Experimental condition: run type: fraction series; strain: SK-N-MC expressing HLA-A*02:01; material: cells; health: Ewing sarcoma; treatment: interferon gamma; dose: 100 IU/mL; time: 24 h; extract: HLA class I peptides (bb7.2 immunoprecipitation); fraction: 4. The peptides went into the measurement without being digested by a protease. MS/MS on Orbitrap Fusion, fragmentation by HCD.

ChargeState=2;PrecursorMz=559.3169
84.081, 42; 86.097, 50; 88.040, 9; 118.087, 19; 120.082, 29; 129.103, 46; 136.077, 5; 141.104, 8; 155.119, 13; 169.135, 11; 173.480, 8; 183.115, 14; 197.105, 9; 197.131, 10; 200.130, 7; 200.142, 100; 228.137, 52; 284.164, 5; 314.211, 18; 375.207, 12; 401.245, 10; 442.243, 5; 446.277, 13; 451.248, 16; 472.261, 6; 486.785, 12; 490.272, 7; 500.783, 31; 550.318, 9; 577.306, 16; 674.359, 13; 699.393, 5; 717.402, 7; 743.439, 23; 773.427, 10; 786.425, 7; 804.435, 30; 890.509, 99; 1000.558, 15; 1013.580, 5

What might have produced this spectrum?
- NLFDKVSPVV: near certain

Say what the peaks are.
84.081 imm K-NH3
86.097 imm L/I
88.040 imm D
118.087 y1
120.082 imm F
169.135 int. PV-CO
197.131 int. PV
200.142 a2
228.137 b2
284.164 int. VSP
314.211 y3
375.207 b3
401.245 y4
442.243 b8-H2O++
451.248 b8++
490.272 int. FDKV
500.783 b9++
550.318 parent-H2O++
699.393 b6-H2O
717.402 b6
743.439 y7
786.425 b7-H2O
804.435 b7
890.509 y8
1000.558 b9

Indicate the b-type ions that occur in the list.
b2, b3, b6, b7, b8 and b9.

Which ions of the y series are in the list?
y1, y3, y4, y7 and y8.